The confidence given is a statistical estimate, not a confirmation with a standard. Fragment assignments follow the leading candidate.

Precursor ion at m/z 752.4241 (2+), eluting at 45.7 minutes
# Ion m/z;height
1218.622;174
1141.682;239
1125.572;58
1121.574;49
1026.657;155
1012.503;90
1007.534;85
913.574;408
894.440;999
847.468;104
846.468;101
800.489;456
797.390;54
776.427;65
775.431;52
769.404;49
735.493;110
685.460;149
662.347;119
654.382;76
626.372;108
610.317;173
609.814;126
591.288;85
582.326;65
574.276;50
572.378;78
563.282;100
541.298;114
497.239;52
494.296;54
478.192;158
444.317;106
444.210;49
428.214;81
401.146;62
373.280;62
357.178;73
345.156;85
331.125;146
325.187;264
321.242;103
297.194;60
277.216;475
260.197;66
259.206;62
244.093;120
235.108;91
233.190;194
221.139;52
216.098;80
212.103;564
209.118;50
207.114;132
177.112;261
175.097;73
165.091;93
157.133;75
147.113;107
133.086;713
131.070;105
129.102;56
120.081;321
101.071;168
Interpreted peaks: Imm-Q 101.07, Imm-F 120.08, y1-H2O 129.10, y1 147.11, a2 207.11, b2 235.11, y2 260.20, internal-SQD 331.13, b3-H2O 345.16, internal-QDL 357.18, y3 373.28, internal-DLQA 428.21, internal-SQDL 444.21, y4 444.32, b4 478.19, y5 572.38, y11-H2O++ 626.37, y6 685.46, y7 800.49, y8 913.57, y9 1026.66, y10 1141.68
Best match: FSQDLIDLQALIK
Match probability: 0.99
Close rivals: none in contention
Elemental formula: C69H114N16O21
Calculated mass: 1502.8344 Da
Share of listed intensity explained: 34%
From protein: Pyruvate kinase (Celly_1256, F0RGQ5)
Position in protein: 198-210
Measured neutral mass: 1502.834 Da
Order not shown by the fragments: F1-S2
Probable co-eluting peptide: DGLPNIPGMDSLFK, charge 2, m/z 752.38; its peaks: y4 494.30, b6 610.32, y7 797.39, y8 894.44, y11 1218.62

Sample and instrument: The study covers Cellulophaga lytica and Pseudosulfitobacter pseudonitzschiae. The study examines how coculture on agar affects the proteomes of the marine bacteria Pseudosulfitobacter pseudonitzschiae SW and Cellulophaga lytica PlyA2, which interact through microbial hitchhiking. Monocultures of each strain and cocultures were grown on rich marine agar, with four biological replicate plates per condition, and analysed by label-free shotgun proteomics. The protease used was trypsin. Peptides were fragmented with HCD and the spectra were recorded on Orbitrap Exploris 480.